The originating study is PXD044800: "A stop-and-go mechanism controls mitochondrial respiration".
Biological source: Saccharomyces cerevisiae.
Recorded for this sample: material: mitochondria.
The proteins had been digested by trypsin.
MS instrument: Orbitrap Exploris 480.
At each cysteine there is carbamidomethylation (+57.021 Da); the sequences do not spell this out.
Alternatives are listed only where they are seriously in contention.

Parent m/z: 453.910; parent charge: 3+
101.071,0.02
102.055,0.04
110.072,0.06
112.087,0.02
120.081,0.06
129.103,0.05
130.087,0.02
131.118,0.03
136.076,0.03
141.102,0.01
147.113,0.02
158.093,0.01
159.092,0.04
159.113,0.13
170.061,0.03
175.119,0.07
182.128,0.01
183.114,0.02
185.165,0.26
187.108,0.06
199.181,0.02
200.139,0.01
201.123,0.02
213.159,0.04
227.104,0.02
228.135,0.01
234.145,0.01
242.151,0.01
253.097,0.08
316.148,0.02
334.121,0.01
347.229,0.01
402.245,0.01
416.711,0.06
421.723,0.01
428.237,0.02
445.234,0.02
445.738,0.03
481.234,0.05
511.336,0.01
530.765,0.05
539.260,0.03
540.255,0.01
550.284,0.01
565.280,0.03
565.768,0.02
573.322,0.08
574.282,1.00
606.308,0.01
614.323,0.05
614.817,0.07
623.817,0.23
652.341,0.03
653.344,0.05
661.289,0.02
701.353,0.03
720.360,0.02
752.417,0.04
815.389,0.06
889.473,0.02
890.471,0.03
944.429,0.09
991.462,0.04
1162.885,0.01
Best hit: LVSVENSWNRR (secure)
Share of listed intensity explained: 70%; Backbone bonds with an ion: 6 of 10; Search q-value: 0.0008; Protein: Small ribosomal subunit protein mS45 (MRPS35, P53292); Organism: Saccharomyces cerevisiae; Observed mass: 1358.708 Da; Residues the ladder does not order: N6-R10
Explained peaks: y9++ at 574.28, a2+ at 185.17, y10++ at 623.82, int VS-CO at 159.11, y7-NH3+ at 944.43, y1+ at 175.12, y10-H2O++ at 614.82, y6++ at 416.71, int VS at 187.11, y6-NH3+ at 815.39, y8++ at 530.77, y7++ at 481.23, y4-NH3+ at 614.32, immonium W at 159.09, b2+ at 213.16, immonium E at 102.06, y5-NH3+ at 701.35, y9-H2O++ at 565.28, y9-NH3++ at 565.77, y3-NH3+ at 428.24, immonium R-NH3 at 112.09, int SVE at 316.15, y1-NH3+ at 158.09